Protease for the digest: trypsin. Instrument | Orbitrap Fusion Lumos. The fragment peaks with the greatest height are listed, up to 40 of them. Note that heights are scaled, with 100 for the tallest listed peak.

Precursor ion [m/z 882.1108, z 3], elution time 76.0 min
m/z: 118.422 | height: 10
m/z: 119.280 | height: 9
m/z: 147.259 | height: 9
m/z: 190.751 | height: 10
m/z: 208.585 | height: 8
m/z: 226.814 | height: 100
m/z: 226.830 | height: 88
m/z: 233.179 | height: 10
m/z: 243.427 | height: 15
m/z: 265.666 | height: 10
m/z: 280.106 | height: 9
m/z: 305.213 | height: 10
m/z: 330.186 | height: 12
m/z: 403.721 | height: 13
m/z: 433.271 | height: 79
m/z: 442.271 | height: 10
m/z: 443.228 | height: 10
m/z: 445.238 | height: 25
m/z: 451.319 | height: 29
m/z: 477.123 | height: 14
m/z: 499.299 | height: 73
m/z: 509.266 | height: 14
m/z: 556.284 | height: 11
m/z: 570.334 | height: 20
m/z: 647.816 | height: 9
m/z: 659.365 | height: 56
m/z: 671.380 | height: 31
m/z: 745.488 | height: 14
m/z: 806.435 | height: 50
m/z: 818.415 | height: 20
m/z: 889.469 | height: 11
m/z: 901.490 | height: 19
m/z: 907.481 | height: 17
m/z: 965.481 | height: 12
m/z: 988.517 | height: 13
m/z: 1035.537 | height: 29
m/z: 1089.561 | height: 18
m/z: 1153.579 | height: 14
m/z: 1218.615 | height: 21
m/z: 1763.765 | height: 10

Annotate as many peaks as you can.
y4 = 499.30; y5 = 570.33; y6 = 671.38; y7 = 818.42; y8 = 965.48; b1 = 433.27; b3 = 659.37; b4 = 806.44; b5 = 907.48; b6 = 1035.54; y8-CH4SO = 901.49; y9-CH4SO = 988.52; y10-CH4SO = 1089.56; b5-H2O = 889.47; whole tag = 305.21

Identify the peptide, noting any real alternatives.
1. [TMTpro]-QPEFTQIDVETSFM[Oxidation]TAPQVR (near certain)